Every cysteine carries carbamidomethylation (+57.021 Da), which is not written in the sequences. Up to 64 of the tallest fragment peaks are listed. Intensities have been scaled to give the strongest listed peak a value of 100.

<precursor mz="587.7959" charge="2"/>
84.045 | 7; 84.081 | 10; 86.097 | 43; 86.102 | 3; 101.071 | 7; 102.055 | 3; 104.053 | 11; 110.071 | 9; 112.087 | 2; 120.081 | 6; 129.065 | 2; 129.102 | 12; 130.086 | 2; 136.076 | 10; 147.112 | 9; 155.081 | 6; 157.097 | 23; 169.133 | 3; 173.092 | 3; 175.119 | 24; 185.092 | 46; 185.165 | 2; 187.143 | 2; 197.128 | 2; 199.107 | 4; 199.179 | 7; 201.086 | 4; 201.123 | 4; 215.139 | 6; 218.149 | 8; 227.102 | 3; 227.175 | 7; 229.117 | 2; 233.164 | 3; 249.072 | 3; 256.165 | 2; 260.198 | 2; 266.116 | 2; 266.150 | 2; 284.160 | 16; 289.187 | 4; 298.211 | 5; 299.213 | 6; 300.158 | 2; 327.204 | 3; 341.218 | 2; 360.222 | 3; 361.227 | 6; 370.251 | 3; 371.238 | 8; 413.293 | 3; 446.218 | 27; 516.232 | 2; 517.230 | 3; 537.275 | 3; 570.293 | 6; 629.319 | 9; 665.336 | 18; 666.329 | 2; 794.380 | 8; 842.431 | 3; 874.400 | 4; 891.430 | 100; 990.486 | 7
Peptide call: SPVPEQFQSR
Confidence: 0.99
Alternatives: none
Molecular formula: C51H79N15O17
Bond coverage: 6 of 9
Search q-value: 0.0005
Taxon: Mus musculus
Precursor neutral mass: 1173.577 Da
Fragment matches:
84.045 | 7 "E-H2O immonium"; 84.081 | 10 "unassigned"; 86.097 | 43 "unassigned"; 86.102 | 3 "unassigned"; 101.071 | 7 "Q immonium"; 102.055 | 3 "E immonium"; 104.053 | 11 "unassigned"; 110.071 | 9 "unassigned"; 112.087 | 2 "R-NH3 immonium"; 120.081 | 6 "F immonium"; 129.065 | 2 "unassigned"; 129.102 | 12 "unassigned"; 130.086 | 2 "unassigned"; 136.076 | 10 "unassigned"; 147.112 | 9 "unassigned"; 155.081 | 6 "unassigned"; 157.097 | 23 "a2"; 169.133 | 3 "internal-PV-CO"; 173.092 | 3 "unassigned"; 175.119 | 24 "y1"; 185.092 | 46 "b2"; 185.165 | 2 "unassigned"; 187.143 | 2 "unassigned"; 197.128 | 2 "internal-PV"; 199.107 | 4 "internal-PE-CO"; 199.179 | 7 "unassigned"; 201.086 | 4 "unassigned"; 201.123 | 4 "unassigned"; 215.139 | 6 "unassigned"; 218.149 | 8 "unassigned"; 227.102 | 3 "internal-PE"; 227.175 | 7 "unassigned"; 229.117 | 2 "unassigned"; 233.164 | 3 "unassigned"; 249.072 | 3 "unassigned"; 256.165 | 2 "a3"; 260.198 | 2 "unassigned"; 266.116 | 2 "unassigned"; 266.150 | 2 "b3-H2O"; 284.160 | 16 "b3"; 289.187 | 4 "unassigned"; 298.211 | 5 "unassigned"; 299.213 | 6 "unassigned"; 300.158 | 2 "unassigned"; 327.204 | 3 "unassigned"; 341.218 | 2 "unassigned"; 360.222 | 3 "unassigned"; 361.227 | 6 "unassigned"; 370.251 | 3 "unassigned"; 371.238 | 8 "unassigned"; 413.293 | 3 "unassigned"; 446.218 | 27 "y7++"; 516.232 | 2 "unassigned"; 517.230 | 3 "unassigned"; 537.275 | 3 "y4"; 570.293 | 6 "unassigned"; 629.319 | 9 "unassigned"; 665.336 | 18 "y5"; 666.329 | 2 "unassigned"; 794.380 | 8 "y6"; 842.431 | 3 "unassigned"; 874.400 | 4 "y7-NH3"; 891.430 | 100 "y7"; 990.486 | 7 "unassigned"

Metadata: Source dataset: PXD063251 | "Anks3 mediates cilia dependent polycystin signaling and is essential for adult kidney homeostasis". Sample from Mus musculus. Recorded for this sample: strain: Pkd1 flox/flox; Pax8rtTA; TetOCre; material: primary kidney cell culture; extract: anti-Anks3 immunoprecipitate, 75 kDa gel band. The sample was digested using trypsin. The instrument in this experiment was Q Exactive Plus.